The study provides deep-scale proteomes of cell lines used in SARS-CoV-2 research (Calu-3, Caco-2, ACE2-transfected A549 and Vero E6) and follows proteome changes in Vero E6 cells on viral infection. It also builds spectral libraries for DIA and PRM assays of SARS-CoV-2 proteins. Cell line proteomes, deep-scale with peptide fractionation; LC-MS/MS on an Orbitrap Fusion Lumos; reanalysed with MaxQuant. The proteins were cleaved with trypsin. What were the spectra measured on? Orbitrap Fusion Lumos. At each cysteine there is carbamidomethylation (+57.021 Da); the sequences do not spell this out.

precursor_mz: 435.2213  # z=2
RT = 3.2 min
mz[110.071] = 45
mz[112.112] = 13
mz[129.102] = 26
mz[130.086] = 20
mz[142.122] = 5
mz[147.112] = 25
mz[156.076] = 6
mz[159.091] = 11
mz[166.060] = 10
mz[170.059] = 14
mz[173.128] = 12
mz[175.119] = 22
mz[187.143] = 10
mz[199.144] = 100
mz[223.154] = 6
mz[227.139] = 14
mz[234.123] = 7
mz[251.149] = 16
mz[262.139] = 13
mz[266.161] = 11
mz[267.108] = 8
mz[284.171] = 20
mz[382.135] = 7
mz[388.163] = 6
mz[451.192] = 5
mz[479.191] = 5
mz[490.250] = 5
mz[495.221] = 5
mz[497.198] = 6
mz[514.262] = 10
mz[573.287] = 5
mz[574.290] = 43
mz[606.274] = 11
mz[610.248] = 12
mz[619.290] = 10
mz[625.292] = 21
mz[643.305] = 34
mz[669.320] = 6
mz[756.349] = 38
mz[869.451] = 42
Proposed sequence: LHEDLDK, tentative, 50%; IHEDLDK, tentative, 50%
Marked peaks for the leading candidate: 110.071 [H immonium], 129.102 [y1-18], 130.086 [y1-17], 147.112 [y1], 223.154 [a2], 251.149 [b2], 262.139 [y2], 382.135 [internal HED], 490.250 [y4], 495.221 [b4], 619.290 [y5], 756.349 [y6]